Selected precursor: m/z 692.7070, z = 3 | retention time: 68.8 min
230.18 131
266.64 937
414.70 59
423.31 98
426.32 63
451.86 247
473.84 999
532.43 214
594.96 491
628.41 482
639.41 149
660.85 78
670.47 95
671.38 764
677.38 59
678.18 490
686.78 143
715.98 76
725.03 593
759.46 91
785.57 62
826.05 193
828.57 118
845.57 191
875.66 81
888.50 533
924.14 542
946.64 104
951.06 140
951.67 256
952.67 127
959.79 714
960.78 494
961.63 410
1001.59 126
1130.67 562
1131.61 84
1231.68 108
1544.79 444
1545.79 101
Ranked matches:
1. (+229.16)-PVSDMELETPTDK(+229.16)R (prob. 99%)
Mods: a TMT 6/10/11-plex tag on the N-terminus and a TMT 6/10/11-plex tag on K13; Chemical formula: C83[13C]8H152N20[15N]2O30S; Monoisotopic mass: 2075.0975 Da; Source protein: Multifunctional protein CAD (CAD, P27708); Organism: Homo sapiens; Order taken from the database: S3-D4, P10-D12
Annotated peaks: 532.43 is y2 | 266.64 is y2^2+ | 845.57 is y5 | 423.31 is y5^2+ | 946.64 is y6 | 473.84 is y6^2+ | 594.96 is y8^2+ | 725.03 is y10^2+ | 826.05 is y12^2+ | 875.66 is y13^2+ | 426.32 is b2 | 628.41 is b4 | 759.46 is b5 | 888.50 is b6 | 1001.59 is b7 | 1130.67 is b8 | 1231.68 is b9 | 1544.79 is b12 | 951.67 is b13^2+ | 828.57 is y5-NH3 | 686.78 is precursor-H2O^3+ | 1131.61 is b8 isotope | 1545.79 is b12 isotope

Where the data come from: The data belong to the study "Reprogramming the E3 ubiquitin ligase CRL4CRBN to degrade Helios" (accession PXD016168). Species of origin: Homo sapiens. Recorded for this sample: run type: fraction series; strain: Jurkat; material: cells; health: T-cell acute lymphoblastic leukemia cell line; time: 4 hours; tmt channels: vehicle (DMSO) x3, ALV1 1 µM, ALV2 1 µM; fraction: 15. Proteins were proteolysed with trypsin. The measurements used Orbitrap Fusion Lumos as the mass spectrometer and CID for fragmentation. Fragment m/z values are accurate only to about 0.5.